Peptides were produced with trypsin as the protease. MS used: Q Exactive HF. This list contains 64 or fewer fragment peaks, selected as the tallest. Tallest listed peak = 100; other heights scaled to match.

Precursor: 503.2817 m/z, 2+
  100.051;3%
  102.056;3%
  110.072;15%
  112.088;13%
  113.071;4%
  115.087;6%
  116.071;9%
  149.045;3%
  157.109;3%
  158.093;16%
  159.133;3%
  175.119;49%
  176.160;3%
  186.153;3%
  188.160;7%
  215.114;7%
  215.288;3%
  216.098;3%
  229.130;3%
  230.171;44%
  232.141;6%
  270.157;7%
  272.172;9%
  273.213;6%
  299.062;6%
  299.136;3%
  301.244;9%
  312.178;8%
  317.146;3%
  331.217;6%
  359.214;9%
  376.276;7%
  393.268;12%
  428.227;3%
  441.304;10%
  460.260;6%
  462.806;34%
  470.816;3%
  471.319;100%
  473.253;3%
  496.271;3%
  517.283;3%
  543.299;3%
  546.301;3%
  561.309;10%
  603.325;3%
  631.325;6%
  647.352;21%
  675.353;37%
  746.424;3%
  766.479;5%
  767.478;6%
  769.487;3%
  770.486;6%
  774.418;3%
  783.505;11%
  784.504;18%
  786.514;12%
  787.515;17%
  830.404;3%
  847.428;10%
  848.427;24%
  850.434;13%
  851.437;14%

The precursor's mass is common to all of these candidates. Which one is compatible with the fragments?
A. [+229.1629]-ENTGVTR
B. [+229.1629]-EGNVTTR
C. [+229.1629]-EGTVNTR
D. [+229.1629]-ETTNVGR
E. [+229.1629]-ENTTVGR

Candidate D.

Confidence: confident
Labelled peaks:
- 102.056: immonium E
- 112.088: immonium R-NH3
- 157.109: y(1)-H2O
- 158.093: y(1)-NH3
- 175.119: y(1)
- 215.114: y(2)-NH3
- 230.171: intact tag
- 232.141: y(2)
- 299.136: int. TTN-H2O
- 317.146: int. TTN
- 331.217: a(1)
- 359.214: b(1)
- 428.227: y(4)-NH3
- 460.260: b(2)
- 543.299: b(3)-H2O
- 546.301: y(5)
- 561.309: b(3)
- 647.352: y(6)
- 675.353: b(4)
- 746.424: a(5)
- 774.418: b(5)